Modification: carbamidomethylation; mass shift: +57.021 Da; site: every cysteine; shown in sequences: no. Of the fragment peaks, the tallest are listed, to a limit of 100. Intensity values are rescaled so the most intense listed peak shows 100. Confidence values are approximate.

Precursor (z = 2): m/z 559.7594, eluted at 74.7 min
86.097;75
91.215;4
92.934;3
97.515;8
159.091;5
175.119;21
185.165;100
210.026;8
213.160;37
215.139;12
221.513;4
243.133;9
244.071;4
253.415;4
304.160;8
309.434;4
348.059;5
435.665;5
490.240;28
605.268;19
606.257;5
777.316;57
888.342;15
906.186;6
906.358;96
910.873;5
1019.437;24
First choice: VLEGDDWER
Posterior probability: 0.99
PTMs: none
Elemental formula: C48H71N13O18
Theoretical neutral mass: 1117.5040 Da
Error: +0.2 ppm
Matched intensity: 89%
Observed mass: 1117.504 Da
Fragment ions:
- 86.097: imm. L/I
- 159.091: imm. W
- 175.119: y1
- 185.165: a2
- 213.160: b2
- 215.139: int(LE-CO)
- 243.133: int(LE)
- 304.160: y2
- 490.240: y3
- 605.268: y4
- 777.316: y6
- 888.342: y7-H2O
- 906.358: y7
- 1019.437: y8

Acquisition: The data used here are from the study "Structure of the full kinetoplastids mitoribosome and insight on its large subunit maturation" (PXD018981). Organisms in this study: Leishmania tarentolae and Trypanosoma cruzi cruzi. Digested with trypsin. Analysis was carried out on Q Exactive.